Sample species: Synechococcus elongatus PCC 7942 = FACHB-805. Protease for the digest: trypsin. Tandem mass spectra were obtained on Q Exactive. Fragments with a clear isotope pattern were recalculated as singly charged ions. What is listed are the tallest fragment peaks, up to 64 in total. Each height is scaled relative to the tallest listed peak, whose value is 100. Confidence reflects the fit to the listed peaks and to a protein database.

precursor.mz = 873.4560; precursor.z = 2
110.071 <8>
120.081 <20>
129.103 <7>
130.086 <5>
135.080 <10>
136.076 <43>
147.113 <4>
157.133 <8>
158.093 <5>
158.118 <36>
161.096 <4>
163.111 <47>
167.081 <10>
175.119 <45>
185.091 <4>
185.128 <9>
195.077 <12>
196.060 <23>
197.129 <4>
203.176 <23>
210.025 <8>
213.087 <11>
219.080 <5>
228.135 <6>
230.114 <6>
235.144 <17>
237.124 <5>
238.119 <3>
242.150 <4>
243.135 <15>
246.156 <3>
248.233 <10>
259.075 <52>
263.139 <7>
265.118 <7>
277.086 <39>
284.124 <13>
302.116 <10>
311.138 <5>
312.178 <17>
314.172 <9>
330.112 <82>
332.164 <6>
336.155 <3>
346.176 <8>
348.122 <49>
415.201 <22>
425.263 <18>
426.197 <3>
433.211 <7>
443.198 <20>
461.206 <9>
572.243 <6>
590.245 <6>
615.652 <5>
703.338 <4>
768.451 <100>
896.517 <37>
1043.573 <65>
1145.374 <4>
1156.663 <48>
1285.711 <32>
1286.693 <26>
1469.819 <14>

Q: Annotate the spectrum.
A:
immonium H	110.071
immonium F	120.081
int(AI-CO)	157.133
y1-NH3	158.093
y1	175.119
int(AI)	185.128
b2-CH4SO	213.087
int(M(+15.99)A)	219.080
int(IE)	243.135
b2-H2O	259.075
b2	277.086
b3-CH4SO	284.124
y2	312.178
int(AIE)	314.172
b3-H2O	330.112
int(M(+15.99)AI)	332.164
b3	348.122
y3	425.263
a4	433.211
b4-H2O	443.198
b4	461.206
b5-H2O	572.243
b5	590.245
b6	703.338
y6	768.451
y7	896.517
y8	1043.573
y9	1156.663
y10	1285.711
y12	1469.819

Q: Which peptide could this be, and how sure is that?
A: EM(+15.99)AIELFQPFVIHR (confident)

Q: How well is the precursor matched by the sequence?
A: The error is +0.2 ppm relative to the theoretical m/z of 873.4558.

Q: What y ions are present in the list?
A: y1, y2, y3, y6, y7, y8, y9, y10 and y12.

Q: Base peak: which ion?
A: The ion observed at m/z 768.451 is y6. It represents the last 6 residues (PFVIHR), charge 1+.

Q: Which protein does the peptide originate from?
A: DNA-directed RNA polymerase subunit gamma (rpoC1, P42079), residues 377 to 390; the same sequence is also encoded elsewhere (other genes: 1).